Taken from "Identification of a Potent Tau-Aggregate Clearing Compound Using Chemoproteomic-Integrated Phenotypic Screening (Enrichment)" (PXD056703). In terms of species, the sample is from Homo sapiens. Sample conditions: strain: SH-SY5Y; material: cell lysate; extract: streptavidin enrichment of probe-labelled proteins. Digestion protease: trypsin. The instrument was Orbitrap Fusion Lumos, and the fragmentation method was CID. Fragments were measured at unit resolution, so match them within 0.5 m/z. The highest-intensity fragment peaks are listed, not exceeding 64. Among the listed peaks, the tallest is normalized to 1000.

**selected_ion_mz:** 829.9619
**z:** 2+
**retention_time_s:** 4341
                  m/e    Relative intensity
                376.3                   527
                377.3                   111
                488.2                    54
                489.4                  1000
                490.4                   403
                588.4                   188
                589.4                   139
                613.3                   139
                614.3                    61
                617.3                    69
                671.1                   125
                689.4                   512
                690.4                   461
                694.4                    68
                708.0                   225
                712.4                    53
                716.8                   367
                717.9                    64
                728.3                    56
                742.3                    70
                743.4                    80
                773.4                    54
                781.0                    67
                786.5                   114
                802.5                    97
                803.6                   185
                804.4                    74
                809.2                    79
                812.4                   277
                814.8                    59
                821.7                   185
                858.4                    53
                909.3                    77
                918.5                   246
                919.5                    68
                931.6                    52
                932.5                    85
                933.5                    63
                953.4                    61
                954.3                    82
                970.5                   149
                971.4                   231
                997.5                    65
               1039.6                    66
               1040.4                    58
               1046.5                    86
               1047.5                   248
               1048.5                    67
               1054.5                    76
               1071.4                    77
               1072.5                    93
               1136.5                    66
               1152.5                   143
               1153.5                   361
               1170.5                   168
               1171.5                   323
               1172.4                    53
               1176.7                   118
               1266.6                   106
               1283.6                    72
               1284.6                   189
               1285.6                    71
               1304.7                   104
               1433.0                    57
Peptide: VQQQEDEITVLK(tmt)
Chance of being right: 99%
Not ruled out: none in contention
Mods: a TMT 6/10/11-plex tag on K12 | Bonds covered: 8 of 11 | Source protein: Echinoderm microtubule-associated protein-like 4 (EML4, Q9HC35) | Species: Homo sapiens
Fragment annotation: 489.4: y(2); 376.3: y(1); 689.4: y(4); 490.4: y(2) 13C; 716.8: y(10)^2+; 1153.5: b(10)-17; 588.4: y(3); 1170.5: b(10); 970.5: b(8); 1152.5: b(10)-18; 613.3: b(5); 377.3: y(1) 13C; 1266.6: b(11)-17; 802.5: y(5); 1046.5: y(7); 1071.4: b(9); 1054.5: b(9)-17; 1283.6: b(11); 614.3: b(5) 13C; 953.4: b(8)-17; 728.3: b(6); 931.6: y(6)